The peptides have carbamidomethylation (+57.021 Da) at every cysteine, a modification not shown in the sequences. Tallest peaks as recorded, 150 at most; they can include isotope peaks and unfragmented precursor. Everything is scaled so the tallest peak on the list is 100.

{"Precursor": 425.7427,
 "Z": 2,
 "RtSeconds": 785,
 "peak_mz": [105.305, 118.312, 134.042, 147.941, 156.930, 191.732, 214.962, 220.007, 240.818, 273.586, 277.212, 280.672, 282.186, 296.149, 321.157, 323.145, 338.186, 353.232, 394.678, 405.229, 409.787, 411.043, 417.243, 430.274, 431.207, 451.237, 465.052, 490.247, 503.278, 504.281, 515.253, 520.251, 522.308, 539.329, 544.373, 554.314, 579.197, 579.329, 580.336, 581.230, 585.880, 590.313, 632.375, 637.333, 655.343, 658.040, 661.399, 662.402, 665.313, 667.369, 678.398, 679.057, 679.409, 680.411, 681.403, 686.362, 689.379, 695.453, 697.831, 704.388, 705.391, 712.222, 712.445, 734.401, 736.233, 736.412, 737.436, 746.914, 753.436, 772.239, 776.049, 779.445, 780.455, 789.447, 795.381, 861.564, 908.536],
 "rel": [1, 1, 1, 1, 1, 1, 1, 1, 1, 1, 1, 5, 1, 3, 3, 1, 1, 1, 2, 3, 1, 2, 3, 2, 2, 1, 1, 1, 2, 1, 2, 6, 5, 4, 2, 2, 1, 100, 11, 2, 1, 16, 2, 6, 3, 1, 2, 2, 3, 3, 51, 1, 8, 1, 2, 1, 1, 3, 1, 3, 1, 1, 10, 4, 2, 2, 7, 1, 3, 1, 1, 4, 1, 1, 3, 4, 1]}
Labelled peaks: y(2) at 338.186; y(4) at 522.308; y(5) at 579.329; y(6) at 678.398; y(7) at 779.445; y(2)-NH3 at 321.157; y(5) iso1 at 580.336; y(7) iso1 at 780.455
Ranked matches:
1) ATVGALYR (prob. 95%)
Modifications: none
Formula: C38H63N11O11
Monoisotopic mass: 849.4709 Da
Error: -0.0 ppm
Backbone bonds with an ion: 5 of 7
Order not fixed by the main ion series: A5-L6, Y7-R8

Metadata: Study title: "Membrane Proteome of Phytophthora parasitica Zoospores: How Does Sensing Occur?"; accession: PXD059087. Organism of origin: Phytophthora nicotianae. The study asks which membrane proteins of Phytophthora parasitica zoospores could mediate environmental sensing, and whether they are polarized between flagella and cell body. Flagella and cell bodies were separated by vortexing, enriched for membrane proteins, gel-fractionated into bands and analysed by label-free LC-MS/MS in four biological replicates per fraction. The sample: material: zoospore flagella membrane fraction; time: zoospore stage; medium: V8 liquid medium, then 2% water agar for 7 days, zoospores released in water; extract: membrane-enriched (Mem-PER), SDS-PAGE gel band in-gel tryptic digest. enzyme=trypsin. Acquisition instrument: timsTOF Pro.